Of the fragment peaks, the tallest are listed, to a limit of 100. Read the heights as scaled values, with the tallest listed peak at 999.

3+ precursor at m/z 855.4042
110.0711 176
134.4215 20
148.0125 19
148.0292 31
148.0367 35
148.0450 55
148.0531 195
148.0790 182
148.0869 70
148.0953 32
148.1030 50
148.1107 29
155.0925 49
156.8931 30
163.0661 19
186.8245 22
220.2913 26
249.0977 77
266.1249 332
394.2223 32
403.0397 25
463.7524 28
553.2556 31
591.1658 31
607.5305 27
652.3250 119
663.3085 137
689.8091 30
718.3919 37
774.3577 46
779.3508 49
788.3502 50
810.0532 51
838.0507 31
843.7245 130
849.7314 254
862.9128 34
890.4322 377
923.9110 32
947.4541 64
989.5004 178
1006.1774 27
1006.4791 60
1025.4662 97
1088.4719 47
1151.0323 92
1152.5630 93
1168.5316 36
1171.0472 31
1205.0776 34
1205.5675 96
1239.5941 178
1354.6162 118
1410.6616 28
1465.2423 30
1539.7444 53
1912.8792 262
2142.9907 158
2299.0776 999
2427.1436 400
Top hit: HQGVMVGMGQK(cam)DSYVGDEAQSKR (good)
Mods: carbamidomethylation on K11 | Explained intensity: 72% | Cleavages seen: 13 of 22 | Order not fixed by the main ion series: G3-V4, G7-M8, G9-Q10, G16-D17, E18-R23
Peaks accounted for: 110.0711 is immonium H | 249.0977 is b2-NH3 | 266.1249 is b2 | 553.2556 is b5 | 652.3250 is b6 | 663.3085 is b12++ | 779.3508 is b14-H2O++ | 788.3502 is b14++ | 849.7314 is precursor-NH3+++ | 862.9128 is y15++ | 890.4322 is y8 | 923.9110 is b17++ | 989.5004 is y9 | 1006.4791 is y18++ | 1025.4662 is b10 | 1152.5630 is y10 | 1205.0776 is y22-H2O++ | 1205.5675 is y22-NH3++ | 1239.5941 is y11 | 1354.6162 is y12 | 1539.7444 is y13 | 1912.8792 is y17 | 2142.9907 is y19 | 2299.0776 is y21 | 2427.1436 is y22

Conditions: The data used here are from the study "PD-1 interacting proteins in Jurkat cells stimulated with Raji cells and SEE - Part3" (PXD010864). The sample derives from Homo sapiens. Recorded for this sample: strain: Jurkat T cells with Raji B cells; material: cell lysate; extract: Strep-Tactin affinity purification of PD-1 complexes. Digest: trypsin. The measurements were made on Orbitrap Fusion Lumos. The software merged each recognised isotope cluster into one peak at charge 1.